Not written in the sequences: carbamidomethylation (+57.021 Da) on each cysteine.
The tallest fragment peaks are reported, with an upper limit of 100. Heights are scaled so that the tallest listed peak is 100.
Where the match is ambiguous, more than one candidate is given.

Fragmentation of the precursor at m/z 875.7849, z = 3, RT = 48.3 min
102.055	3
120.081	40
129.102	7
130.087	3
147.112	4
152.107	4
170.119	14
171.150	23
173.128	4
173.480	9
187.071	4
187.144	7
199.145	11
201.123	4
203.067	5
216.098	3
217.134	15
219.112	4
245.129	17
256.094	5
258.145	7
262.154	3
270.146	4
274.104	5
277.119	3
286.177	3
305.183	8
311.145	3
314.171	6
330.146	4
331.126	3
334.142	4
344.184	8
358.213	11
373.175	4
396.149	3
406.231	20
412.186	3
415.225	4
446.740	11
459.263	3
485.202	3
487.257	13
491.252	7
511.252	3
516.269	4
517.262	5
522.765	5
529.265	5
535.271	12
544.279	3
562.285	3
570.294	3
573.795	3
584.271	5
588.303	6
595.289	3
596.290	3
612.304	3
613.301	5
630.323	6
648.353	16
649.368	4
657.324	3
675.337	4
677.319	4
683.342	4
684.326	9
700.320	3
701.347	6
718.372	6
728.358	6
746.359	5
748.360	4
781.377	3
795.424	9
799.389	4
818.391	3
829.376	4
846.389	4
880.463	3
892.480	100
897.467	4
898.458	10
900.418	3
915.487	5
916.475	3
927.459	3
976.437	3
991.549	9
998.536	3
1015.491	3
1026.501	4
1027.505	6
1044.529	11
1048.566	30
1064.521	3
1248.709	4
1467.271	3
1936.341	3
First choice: VVDNTTAK[hydroxyisobutyryl]EFADSLGVPFLETSAK
Confidence: 90%
Elemental formula: C117H185N27O41
Calculated mass: 2624.3221 Da
Mass error: +4.1 ppm
Protein match: Ras-related protein Rab-1B (Rab1b, Q9D1G1)
Location: 130-153
Measured neutral mass: 2624.333 Da
Annotated peaks: 102.06: E immonium, 120.08: F immonium, 129.10: y1-H2O, 130.09: y1-NH3, 147.11: y1, 171.15: a2, 187.07: internal-AD, 199.15: b2, 201.12: y2-NH3, 203.07: internal-DS, 216.10: internal-NT, 217.13: internal-PF-CO, 219.11: internal-FA, 245.13: internal-PF, 256.09: internal-ADS-H2O, 258.15: internal-SLG, 274.10: internal-ADS, 277.12: internal-EF, 286.18: a3, 305.18: y3, 314.17: b3, 331.13: internal-DNT, 334.14: internal-FAD, 344.18: internal-K[hydroxyisobutyryl]E, 358.21: internal-PFL, 373.18: internal-DSLG, 406.23: y4, 446.74: y8^2, 487.26: internal-PFLE, 491.25: internal-K[hydroxyisobutyryl]EF, 511.25: b5-H2O, 516.27: y10-NH3^2, 517.26: y5-H2O, 522.77: b9^2, 529.27: b5, 535.27: y5, 562.29: internal-AK[hydroxyisobutyryl]EF, 588.30: internal-PFLET, 596.29: b10^2, 612.30: b6-H2O, 648.35: y6, 675.34: internal-PFLETS, 683.34: b7-H2O, 684.33: b7-NH3, 701.35: b7, 795.42: y7, 892.48: y8, 897.47: b8-H2O, 898.46: b8-NH3, 915.49: b8, 991.55: y9, 998.54: y18^2, 1026.50: b9-H2O, 1027.51: b9-NH3, 1044.53: b9, 1048.57: y10

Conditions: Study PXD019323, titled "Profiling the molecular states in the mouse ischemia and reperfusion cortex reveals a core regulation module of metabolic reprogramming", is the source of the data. The sample comes from Mus musculus. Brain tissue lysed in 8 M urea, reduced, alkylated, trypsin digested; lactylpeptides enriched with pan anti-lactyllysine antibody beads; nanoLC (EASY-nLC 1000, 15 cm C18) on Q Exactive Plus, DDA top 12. Digested with trypsin. Precursors were fragmented using HCD; instrument: Q Exactive Plus.